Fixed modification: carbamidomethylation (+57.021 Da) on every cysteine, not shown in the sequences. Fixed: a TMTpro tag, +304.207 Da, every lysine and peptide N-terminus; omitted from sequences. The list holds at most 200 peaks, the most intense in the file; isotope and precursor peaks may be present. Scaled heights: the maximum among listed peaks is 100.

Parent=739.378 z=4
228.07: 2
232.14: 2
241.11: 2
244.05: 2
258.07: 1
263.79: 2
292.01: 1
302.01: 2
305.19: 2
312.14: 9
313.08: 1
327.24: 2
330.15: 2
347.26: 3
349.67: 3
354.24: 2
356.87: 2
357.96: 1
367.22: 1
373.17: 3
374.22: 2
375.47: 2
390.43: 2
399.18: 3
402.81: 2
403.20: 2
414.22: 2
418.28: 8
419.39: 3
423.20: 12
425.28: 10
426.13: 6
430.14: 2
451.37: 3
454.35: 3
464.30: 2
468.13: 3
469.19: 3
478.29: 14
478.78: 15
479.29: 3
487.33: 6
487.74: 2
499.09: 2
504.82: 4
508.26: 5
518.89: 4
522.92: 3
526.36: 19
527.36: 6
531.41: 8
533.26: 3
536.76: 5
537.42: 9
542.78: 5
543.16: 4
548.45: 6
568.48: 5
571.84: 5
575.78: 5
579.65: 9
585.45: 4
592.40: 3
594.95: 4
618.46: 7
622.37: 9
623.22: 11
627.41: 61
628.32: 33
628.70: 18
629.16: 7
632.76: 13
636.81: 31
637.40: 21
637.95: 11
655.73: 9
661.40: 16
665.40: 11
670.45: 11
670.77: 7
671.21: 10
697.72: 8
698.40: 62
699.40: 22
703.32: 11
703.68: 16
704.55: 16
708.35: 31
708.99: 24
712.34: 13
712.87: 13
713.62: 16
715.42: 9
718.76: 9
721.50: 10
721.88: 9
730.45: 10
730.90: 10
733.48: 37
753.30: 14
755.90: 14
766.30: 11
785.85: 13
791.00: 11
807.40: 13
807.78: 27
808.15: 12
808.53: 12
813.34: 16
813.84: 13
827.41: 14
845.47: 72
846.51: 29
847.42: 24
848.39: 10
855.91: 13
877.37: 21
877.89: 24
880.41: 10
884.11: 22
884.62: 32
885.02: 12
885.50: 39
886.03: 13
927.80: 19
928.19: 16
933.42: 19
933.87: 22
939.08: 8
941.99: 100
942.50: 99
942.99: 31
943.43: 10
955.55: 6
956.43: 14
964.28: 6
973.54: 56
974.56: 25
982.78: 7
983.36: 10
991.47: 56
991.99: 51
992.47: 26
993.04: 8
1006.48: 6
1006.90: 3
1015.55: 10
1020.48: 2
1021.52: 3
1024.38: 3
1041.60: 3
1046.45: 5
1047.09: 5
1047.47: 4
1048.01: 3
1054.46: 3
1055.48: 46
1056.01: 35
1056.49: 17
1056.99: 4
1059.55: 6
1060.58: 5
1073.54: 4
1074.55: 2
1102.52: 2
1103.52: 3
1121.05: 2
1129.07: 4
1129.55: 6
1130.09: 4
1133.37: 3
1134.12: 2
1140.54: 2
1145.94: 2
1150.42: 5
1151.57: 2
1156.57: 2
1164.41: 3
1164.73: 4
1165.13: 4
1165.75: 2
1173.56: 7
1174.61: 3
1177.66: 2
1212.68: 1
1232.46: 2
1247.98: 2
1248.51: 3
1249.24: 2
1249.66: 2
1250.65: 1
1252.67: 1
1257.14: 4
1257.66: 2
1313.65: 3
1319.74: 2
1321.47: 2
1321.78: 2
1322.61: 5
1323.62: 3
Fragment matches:
- y2, 312.14
- y3, 425.28
- y4, 526.36
- y5, 627.41
- y6, 698.40
- y7, 845.47
- y7^2+, 423.20
- y8, 973.54
- y11^2+, 665.40
- y13^2+, 766.30
- b1, 418.28
- b2, 531.41
- b3, 618.46
- b4, 733.48
- b7, 1059.55
- b8, 1173.56
- b11^2+, 755.90
- b12^2+, 813.34
- b13^2+, 877.37
- b14^2+, 941.99
- b15^2+, 991.47
- b16^2+, 1055.48
- b17^2+, 1129.07
- y8-H2O, 955.55
- b4-H2O, 715.42
- b7-H2O, 1041.60
- b1 isotope, 419.39
- y4 isotope, 527.36
- y5 isotope, 628.32
- y6 isotope, 699.40
- y7 isotope, 846.51
- y8 isotope, 974.56
- b7 isotope, 1060.58
- b8 isotope, 1174.61
Match: LLSDNPDNHLSDQEVQFATTIHR
Assignment confidence: 99%
Chemical formula: C121[13C]7H201N35[15N]2O43
Monoisotopic mass: 2953.4855 Da
Bonds covered: 18 of 22
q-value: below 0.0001
Measured neutral mass: 2953.483 Da

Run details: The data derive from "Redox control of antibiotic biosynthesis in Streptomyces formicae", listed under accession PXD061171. Species sampled: Streptomyces formicae. The protease used was trypsin. The measurements used Orbitrap Eclipse as the mass spectrometer and CID for fragmentation. The fragment scans are low resolution (about ±0.5 m/z).